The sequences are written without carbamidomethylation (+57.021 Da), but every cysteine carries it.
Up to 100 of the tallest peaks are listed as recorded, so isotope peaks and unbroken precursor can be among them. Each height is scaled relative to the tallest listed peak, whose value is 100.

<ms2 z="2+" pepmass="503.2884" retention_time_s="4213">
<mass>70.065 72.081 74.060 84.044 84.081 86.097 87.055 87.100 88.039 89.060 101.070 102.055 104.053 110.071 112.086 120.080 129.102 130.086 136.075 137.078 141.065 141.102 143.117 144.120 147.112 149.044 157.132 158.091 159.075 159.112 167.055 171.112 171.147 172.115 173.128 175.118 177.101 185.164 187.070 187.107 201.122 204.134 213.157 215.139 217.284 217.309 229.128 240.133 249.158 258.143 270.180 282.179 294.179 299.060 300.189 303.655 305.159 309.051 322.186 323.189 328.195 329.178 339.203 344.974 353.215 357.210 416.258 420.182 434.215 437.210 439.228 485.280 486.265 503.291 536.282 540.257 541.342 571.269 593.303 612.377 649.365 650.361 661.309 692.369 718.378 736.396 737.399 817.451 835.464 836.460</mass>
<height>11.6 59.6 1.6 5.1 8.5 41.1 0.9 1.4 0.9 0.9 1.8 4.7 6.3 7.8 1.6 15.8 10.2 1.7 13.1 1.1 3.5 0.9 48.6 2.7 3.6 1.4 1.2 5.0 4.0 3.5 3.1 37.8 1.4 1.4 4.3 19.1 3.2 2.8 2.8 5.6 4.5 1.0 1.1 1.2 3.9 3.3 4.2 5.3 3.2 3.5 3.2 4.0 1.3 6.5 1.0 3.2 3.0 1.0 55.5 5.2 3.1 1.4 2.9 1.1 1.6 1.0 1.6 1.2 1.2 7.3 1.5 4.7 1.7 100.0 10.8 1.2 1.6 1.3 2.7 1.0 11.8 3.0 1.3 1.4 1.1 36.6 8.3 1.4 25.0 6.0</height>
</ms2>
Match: AVVSLVDFR
Assignment confidence: 0.99
Elemental formula: C46H76N12O13; Monoisotopic mass: 1004.5655 Da; Matched intensity: 76%; Species: Streptococcus mutans; Neutral mass: 1004.562 Da; Order not fixed by the main ion series: A1-V2
Annotated peaks:
- y1, 175.118
- y2, 322.186
- y3, 437.210
- y4, 536.282
- y5, 649.365
- y6, 736.396
- y7, 835.464
- b2, 171.112
- b3, 270.180
- b4, 357.210
- y1-17, 158.091
- y2-17, 305.159
- y3-17, 420.182
- y7-18, 817.451
- b4-18, 339.203
- a2, 143.117
- precursor^2, 503.291
- internal VS-28, 159.112
- internal SL-28, 173.128
- internal LV-28, 185.164
- internal VS, 187.107
- internal SL, 201.122
- internal LV, 213.157
- internal VSL-18, 282.179
- internal VSL, 300.189
- imm. V, 72.081
- imm. L/I, 86.097
- imm. D, 88.039
- imm. R-17, 112.086
- imm. F, 120.080
- imm. L/I 13C, 87.100
- a2 13C, 144.120
- b2 13C, 172.115
- y2 13C, 323.189
- y6 13C, 737.399
- y7 13C, 836.460

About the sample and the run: Sample organism: Streptococcus mutans serotype C. The sample: material: cytoplasmic membrane; medium: Terleckyj defined medium; genotype: wild type. Proteins were cut into peptides with trypsin. Mass spectrometer: Q Exactive HF.